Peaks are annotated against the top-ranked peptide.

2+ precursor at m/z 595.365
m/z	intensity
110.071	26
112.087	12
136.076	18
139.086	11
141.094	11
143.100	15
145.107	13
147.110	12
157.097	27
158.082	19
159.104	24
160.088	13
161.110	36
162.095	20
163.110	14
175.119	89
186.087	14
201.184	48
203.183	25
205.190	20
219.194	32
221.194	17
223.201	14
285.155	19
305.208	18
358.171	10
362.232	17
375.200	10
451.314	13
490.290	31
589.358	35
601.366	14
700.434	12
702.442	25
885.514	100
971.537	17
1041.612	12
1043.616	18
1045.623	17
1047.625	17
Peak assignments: 175.119 y1; 375.200 y3; 601.366 y5; 700.434 y6; 362.232 b1; 490.290 b2; 589.358 b3; 702.442 b4; 358.171 y3-NH3; 112.087 Imm-R-NH3
First choice: [iTRAQ8plex]-GQVLLAER (confidence 0.99)
Modified residues: an iTRAQ 8-plex tag on the N-terminus
Elemental formula: C45[13C]7H92N15[15N]O15
Calculated mass: 1188.7133 Da
Cleavages seen: 6 of 7
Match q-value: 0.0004
Precursor neutral mass: 1188.715 Da
Stretches of unproven order: A6-E7

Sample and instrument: Species of origin: Phaeodactylum tricornutum. Recorded for this sample: material: cells. The peptides result from digestion with trypsin. The mass spectrometer used for acquisition was LTQ Orbitrap Velos.